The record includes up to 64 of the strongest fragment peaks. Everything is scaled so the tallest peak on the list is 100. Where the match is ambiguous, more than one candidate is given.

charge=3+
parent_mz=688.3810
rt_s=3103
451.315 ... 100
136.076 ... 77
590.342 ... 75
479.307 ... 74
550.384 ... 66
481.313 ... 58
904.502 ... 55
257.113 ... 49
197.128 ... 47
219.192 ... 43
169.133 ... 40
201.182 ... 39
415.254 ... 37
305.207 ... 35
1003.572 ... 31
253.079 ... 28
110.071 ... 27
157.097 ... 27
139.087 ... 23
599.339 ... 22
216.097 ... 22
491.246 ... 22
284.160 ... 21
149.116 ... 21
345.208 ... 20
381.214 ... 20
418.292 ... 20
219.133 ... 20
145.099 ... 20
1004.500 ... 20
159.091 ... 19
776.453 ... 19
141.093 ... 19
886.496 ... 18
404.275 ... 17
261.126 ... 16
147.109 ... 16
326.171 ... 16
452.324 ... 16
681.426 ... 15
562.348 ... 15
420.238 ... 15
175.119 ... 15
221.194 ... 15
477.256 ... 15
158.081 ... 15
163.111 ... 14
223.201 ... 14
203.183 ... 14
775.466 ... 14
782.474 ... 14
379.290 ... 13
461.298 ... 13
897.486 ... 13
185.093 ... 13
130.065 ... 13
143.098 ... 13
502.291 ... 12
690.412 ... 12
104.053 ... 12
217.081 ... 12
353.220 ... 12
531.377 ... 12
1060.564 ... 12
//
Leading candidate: [iTRAQ8plex]-DGIVSQVYDTMVK[iTRAQ8plex] (confident)
Modified residues: an iTRAQ 8-plex tag on the N-terminus and an iTRAQ 8-plex tag on K13 | Elemental formula: C77[13C]14H151N21[15N]2O28S | Precursor mass error: -0.9 ppm | Explained intensity: 33% | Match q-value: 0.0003 | Taxon: Penaeus vannamei | Neutral mass: 2062.121 Da | Order not shown by the fragments: V4-S5
Peak assignments: 104.053 (imm M); 136.076 (imm Y); 420.238 (b1); 451.315 (y1); 477.256 (b2); 550.384 (y2); 562.348 (a3); 590.342 (b3); 681.426 (y3); 776.453 (b5); 782.474 (y4); 886.496 (b6-H2O); 897.486 (y5); 904.502 (b6); 1003.572 (b7); 1060.564 (y6)

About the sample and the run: The sample was sourced from Penaeus vannamei. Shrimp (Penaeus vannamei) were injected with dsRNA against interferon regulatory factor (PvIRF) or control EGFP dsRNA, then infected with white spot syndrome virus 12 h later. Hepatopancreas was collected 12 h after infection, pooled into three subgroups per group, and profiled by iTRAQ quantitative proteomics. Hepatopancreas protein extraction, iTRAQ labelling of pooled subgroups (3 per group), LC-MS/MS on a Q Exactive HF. Recorded for this sample: material: hepatopancreas; treatment: white spot syndrome virus infection; time: 12 h post infection. Enzyme: trypsin. Analysis was carried out on Q Exactive HF.